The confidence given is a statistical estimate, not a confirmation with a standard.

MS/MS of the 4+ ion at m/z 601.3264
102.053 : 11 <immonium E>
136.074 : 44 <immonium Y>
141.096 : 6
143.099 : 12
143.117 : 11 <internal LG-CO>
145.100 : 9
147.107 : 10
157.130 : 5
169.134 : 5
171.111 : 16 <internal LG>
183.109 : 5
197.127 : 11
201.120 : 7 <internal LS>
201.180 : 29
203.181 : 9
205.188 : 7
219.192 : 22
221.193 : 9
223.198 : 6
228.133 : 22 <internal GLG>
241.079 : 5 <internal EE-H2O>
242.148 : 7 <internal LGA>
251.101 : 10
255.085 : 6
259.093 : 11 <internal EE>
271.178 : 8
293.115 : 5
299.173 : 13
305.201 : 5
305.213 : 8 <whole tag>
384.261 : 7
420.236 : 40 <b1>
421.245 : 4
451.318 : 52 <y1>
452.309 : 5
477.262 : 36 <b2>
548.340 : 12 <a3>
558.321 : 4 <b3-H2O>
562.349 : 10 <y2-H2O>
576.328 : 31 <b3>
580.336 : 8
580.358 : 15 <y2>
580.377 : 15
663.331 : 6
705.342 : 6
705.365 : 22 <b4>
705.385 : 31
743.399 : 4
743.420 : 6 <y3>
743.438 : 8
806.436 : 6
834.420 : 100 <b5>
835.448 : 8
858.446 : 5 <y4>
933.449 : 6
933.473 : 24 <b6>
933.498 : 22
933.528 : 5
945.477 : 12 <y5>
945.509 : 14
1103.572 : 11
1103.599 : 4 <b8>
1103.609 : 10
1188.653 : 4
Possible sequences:
* [+304.2054]-N[+0.9840]GVEEVLGLGALSDYEK[+304.2054] (prob. 99%)
Mods: an iTRAQ 8-plex tag on the N-terminus, deamidation on N1 and an iTRAQ 8-plex tag on K17 | Elemental formula: C92[13C]14H172N24[15N]2O36 | Theoretical neutral mass: 2401.2838 Da | Neutral mass: 2401.276 Da

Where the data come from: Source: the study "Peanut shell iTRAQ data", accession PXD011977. Species: Arachis hypogaea. Conditions of this sample: run type: fraction series; material: shell; extract: high-pH reversed-phase peptide fraction; itraq channels: mixed treatment conditions. Enzyme used for proteolysis: trypsin. The mass spectrometer used for acquisition was TripleTOF 5600.